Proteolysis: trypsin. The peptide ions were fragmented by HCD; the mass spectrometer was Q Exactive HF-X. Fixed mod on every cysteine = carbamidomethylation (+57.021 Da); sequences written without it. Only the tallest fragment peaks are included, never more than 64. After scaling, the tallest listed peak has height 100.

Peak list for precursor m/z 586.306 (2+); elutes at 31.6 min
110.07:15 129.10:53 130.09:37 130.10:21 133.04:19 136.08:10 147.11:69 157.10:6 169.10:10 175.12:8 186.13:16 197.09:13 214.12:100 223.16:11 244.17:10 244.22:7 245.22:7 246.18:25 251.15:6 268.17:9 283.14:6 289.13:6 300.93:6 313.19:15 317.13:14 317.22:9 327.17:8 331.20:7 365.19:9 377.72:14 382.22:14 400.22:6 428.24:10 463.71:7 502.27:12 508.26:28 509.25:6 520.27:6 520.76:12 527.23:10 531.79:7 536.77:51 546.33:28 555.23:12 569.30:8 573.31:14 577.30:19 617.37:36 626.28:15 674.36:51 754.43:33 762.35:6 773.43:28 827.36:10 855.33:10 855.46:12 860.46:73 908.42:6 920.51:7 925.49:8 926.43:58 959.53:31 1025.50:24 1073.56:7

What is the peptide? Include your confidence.
VGCTHAGTAAVK (high)

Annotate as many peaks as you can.
147.11 [y1], 246.18 [y2], 317.22 [y3], 546.33 [y6], 617.37 [y7], 754.43 [y8], 377.72 [y8²⁺], 508.26 [y10²⁺], 536.77 [y11²⁺], 157.10 [b2], 317.13 [b3], 626.28 [b6], 926.43 [b10], 463.71 [b10²⁺], 1025.50 [b11], 130.09 [y1-NH3], 908.42 [b10-H2O], 129.10 [a2], 289.13 [a3], 577.30 [precursor-H2O²⁺], 110.07 [imm H], 133.04 [imm C(cam)]

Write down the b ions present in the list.
b2, b3, b6, b10 and b11.

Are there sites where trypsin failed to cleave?
None.